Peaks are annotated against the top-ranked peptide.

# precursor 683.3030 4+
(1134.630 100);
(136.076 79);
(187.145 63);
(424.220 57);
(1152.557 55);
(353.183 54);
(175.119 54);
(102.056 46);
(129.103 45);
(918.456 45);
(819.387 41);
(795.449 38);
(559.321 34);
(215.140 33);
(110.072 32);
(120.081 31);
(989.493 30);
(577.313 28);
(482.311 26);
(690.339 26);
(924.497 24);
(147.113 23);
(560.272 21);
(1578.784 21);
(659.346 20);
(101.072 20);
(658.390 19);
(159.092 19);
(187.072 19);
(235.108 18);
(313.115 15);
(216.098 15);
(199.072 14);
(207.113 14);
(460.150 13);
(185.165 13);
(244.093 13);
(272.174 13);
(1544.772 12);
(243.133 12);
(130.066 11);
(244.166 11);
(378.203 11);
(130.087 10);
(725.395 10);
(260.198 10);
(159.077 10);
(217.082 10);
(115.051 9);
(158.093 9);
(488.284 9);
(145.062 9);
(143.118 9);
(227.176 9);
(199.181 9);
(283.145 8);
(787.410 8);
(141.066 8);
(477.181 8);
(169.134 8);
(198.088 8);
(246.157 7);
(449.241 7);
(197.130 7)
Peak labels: y1 (175.119) | y5 (559.321) | y6 (658.390) | y7 (795.449) | y8 (924.497) | y10 (1134.630) | y15 (1578.784) | b2 (216.098) | b4 (477.181) | y1-17 (158.093) | b2-18 (198.088) | b2-17 (199.072) | b3-17 (313.115) | b4-17 (460.150) | a1 (101.072) | internal GGE (244.093) | imm. E (102.056) | imm. H (110.072)
Best hit: QSNM[Oxidation]SEESGGEGGDTNPLEHVGVVER
Posterior probability: 0.90
PTMs: oxidation on M4
Calculated monoisotopic mass: 2729.1835 Da
Intensity explained: 33%
Backbone bonds with an ion: 9 of 25
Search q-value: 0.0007
Taxon: Trypanosoma brucei
Stretches of unproven order: Q1-S2, N3-M4, S5-E11, G12-N16, P17-L18, G22-E25

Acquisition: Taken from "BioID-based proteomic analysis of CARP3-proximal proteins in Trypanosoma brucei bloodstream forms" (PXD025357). The origin of the sample is Trypanosoma brucei. Peptides were generated by digestion with trypsin. MS/MS acquired on Q Exactive. Note that fragments of known charge are reported as if singly charged.